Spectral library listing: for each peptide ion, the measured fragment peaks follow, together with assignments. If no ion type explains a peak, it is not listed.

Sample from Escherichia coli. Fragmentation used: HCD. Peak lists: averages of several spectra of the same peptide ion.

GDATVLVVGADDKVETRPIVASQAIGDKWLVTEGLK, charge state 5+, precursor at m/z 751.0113
317.218; I=0.22 <y3>
327.130; I=0.60 <b4-H2O>
345.140; I=0.30 <b4>
413.276; I=0.10 <int TVLV>
426.198; I=0.45 <b5-H2O>
444.209; I=0.14 <b5>
537.321; I=0.13 <y9^2>
539.282; I=0.17 <b6-H2O>
547.309; I=0.22 <y5>
623.345; I=0.13 <y11^2>
646.378; I=0.23 <y6>
679.884; I=0.13 <y12^2>
747.610; I=0.18 <parent-NH3^5>
747.808; I=0.17 <parent-NH3^5 13C>
759.464; I=0.29 <y7>
761.435; I=0.21 <y21^3>
837.469; I=0.14 <y23^3>
880.167; I=0.13 <y24^3>
918.509; I=0.17 <y25^3>
945.541; I=0.40 <y8>
956.850; I=0.16 <y26^3>
980.531; I=0.17 <y27^3>
999.540; I=1.00 <y28^3>
1032.564; I=0.94 <y29^3>
1065.595; I=0.26 <y30^3>
1245.683; I=0.30 <y11>
Assignment confidence: 99%

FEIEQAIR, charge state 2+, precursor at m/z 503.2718
84.045; I=0.05 <imm. E-H2O>
86.097; I=1.00 <imm. L/I>
101.071; I=0.05 <imm. Q>
102.055; I=0.06 <imm. E>
120.081; I=0.71 <imm. F>
158.092; I=0.02 <y1-NH3>
175.119; I=0.13 <y1>
249.123; I=0.36 <a2>
277.118; I=0.25 <b2>
288.203; I=0.02 <y2>
359.239; I=0.04 <y3>
372.188; I=0.02 <b3-H2O>
390.199; I=0.02 <b3>
470.271; I=0.02 <y4-NH3>
487.298; I=0.11 <y4>
616.341; I=0.18 <y5>
729.425; I=0.25 <y6>
858.468; I=0.03 <y7>
Assignment confidence: 99%

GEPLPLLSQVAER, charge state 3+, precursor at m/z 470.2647
101.071; I=0.23 <imm. Q>
102.055; I=0.37 <imm. E>
158.092; I=0.08 <y1-NH3>
159.076; I=1.00 <a2>
175.119; I=0.66 <y1>
187.071; I=0.67 <b2>
284.124; I=0.13 <b3>
300.155; I=0.55 <int VAE>
304.161; I=0.17 <y2>
308.197; I=0.15 <int PLP>
375.198; I=0.91 <y3>
397.208; I=0.13 <b4>
421.280; I=0.37 <int PLPL>
474.267; I=0.83 <y4>
534.364; I=0.15 <int PLPLL>
585.299; I=0.18 <y5-NH3>
602.325; I=0.28 <y5>
607.345; I=0.10 <b6>
689.357; I=0.67 <y6>
802.442; I=0.46 <y7>
915.524; I=0.14 <y8>
1012.578; I=0.43 <y9>
Assignment confidence: 99%

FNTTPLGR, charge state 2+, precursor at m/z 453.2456
70.066; I=0.37 <imm. P>
74.061; I=0.07 <imm. T>
86.097; I=0.58 <imm. L/I>
87.056; I=0.04 <imm. N>
120.081; I=1.00 <imm. F>
143.118; I=0.09 <int LG-CO>
158.092; I=0.02 <y1-NH3>
171.113; I=0.03 <int LG>
175.119; I=0.10 <y1>
183.149; I=0.03 <int PL-CO>
211.144; I=0.02 <int PL>
216.098; I=0.03 <int NT>
221.642; I=0.03 <y4^2>
232.140; I=0.06 <y2>
234.124; I=0.05 <a2>
245.092; I=0.12 <b2-NH3>
262.118; I=0.20 <b2>
345.156; I=0.04 <b3-H2O>
345.224; I=0.03 <y3>
363.166; I=0.02 <b3>
370.706; I=0.02 <y7-H2O^2>
424.266; I=0.02 <y4-H2O>
425.250; I=0.04 <y4-NH3>
442.277; I=0.50 <y4>
543.324; I=0.10 <y5>
644.372; I=0.13 <y6>
Assignment confidence: 99%

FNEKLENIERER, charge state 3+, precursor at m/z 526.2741
120.082; I=1.00 <imm. F>
175.120; I=0.20 <y1>
200.141; I=0.06 <int NI-CO>
228.135; I=0.09 <int NI>
234.125; I=0.04 <a2>
245.094; I=0.09 <b2-NH3>
262.121; I=0.16 <b2>
408.723; I=0.08 <y6^2>
473.244; I=0.13 <y7^2>
477.255; I=0.23 <y11^3>
520.275; I=0.04 <parent-H2O^3>
520.603; I=0.13 <parent-NH3^3>
529.787; I=0.40 <y8^2>
593.834; I=0.44 <y9^2>
649.353; I=0.14 <y10-H2O^2>
658.355; I=0.61 <y10^2>
706.865; I=0.22 <y11-NH3^2>
707.374; I=0.29 <y11-NH3^2 13C>
715.379; I=0.35 <y11^2>
Assignment confidence: 99%